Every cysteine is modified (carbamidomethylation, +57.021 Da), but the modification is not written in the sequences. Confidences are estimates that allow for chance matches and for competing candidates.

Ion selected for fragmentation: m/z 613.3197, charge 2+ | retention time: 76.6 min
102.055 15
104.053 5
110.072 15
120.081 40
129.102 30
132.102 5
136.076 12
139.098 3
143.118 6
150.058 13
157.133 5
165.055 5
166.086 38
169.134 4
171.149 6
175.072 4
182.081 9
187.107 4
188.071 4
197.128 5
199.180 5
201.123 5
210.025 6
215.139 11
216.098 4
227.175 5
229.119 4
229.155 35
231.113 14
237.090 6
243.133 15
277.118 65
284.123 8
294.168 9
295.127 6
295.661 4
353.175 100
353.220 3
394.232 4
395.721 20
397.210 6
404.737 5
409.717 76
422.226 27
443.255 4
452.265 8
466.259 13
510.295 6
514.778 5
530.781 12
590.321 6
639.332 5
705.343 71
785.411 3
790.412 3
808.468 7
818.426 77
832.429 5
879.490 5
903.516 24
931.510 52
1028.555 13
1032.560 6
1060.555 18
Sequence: RHQPADLLEF, near certain
Mods: none | Theoretical neutral mass: 1224.6251 Da | Precursor mass error: -0.2 ppm | Explained intensity: 74% | Cleavages seen: 7 of 9
What each peak is: imm E at 102.06; imm H at 110.07; imm F at 120.08; y1 at 166.09; int. LL-28 at 199.18; int. DL-28 at 201.12; int. LE-28 at 215.14; int. LL at 227.18; int. DL at 229.12; int. LE at 243.13; y2-18 at 277.12; int. PAD at 284.12; b2 at 294.17; y2 at 295.13; b5^2+ at 295.66; b6^2+ at 353.18; a3 at 394.23; int. PADL at 397.21; b7^2+ at 409.72; b3 at 422.23; b8^2+ at 466.26; int. PADLL at 510.30; b9^2+ at 530.78; b5 at 590.32; int. PADLLE at 639.33; b6 at 705.34; b7 at 818.43; a8 at 903.52; b8 at 931.51; a9 at 1032.56; b9 at 1060.56

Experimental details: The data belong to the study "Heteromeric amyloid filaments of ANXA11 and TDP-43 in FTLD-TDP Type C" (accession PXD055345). Source species: Homo sapiens. The peptides result from digestion with chymotrypsin. Instrument: Q Exactive Plus, HCD.